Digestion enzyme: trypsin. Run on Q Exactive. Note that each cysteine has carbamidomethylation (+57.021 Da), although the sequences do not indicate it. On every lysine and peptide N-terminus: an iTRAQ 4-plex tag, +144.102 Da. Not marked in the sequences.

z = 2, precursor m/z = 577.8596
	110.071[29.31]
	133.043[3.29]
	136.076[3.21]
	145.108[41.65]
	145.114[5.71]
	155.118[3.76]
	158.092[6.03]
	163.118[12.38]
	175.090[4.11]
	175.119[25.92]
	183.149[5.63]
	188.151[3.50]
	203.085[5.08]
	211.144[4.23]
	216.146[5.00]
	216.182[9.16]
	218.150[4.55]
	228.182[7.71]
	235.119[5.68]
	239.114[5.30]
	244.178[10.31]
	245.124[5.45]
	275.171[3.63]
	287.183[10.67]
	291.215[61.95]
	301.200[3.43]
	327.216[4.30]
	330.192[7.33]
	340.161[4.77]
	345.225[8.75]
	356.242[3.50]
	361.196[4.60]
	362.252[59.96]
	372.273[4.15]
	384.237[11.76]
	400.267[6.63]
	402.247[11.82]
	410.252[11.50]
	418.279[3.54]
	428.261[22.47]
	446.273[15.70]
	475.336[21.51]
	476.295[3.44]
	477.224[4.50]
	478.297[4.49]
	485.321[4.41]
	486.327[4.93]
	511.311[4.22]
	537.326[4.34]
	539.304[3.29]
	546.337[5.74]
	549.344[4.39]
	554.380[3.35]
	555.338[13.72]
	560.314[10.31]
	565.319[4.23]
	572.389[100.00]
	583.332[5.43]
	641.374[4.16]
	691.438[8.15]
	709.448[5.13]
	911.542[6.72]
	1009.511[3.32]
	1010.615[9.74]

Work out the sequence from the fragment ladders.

The precursor's neutral mass is 1153.705 Da, given m/z 577.8596 and charge 2+.

y ions in order from the C-terminus, measured from water plus a proton (19.018):
y1 291.215: +272.197 = K(+144.10)
y2 362.252: +71.037 = A
y3 475.336: +113.084 = L/I
y4 572.389: +97.053 = P
y5 709.448: +137.059 = H
y7 911.542: +202.094 = a gap that could be A + M, or T + T
The whole peptide (MH+) lies 243.17 above the last y ion, matching V with the terminal +144.10

b series, read from the N-terminus, beginning at a proton (1.007):
b1 244.178: +243.171 = V with the terminal +144.10
b2 345.225: +101.047 = T
b3 446.273: +101.048 = T
b4 583.332: +137.059 = H

We match the spectrum to VTTHPLAK, calculated mass 1153.706 Da. The steps do not tell L from I, so the letters chosen there are not shown by the ladders.

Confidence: near certain, 99%
Peak identities: {"110.071": "Imm-H", "145.108": "whole tag", "183.149": "int(PL-CO)", "211.144": "int(PL)", "216.182": "a1", "235.119": "int(HP)", "239.114": "int(TH)", "244.178": "b1", "291.215": "y1", "327.216": "b2-H2O", "340.161": "int(TTH)", "345.225": "b2", "362.252": "y2", "418.279": "a3", "428.261": "b3-H2O", "446.273": "b3", "475.336": "y3", "554.380": "y4-H2O", "555.338": "a4", "565.319": "b4-H2O", "572.389": "y4", "583.332": "b4", "709.448": "y5", "911.542": "y7"}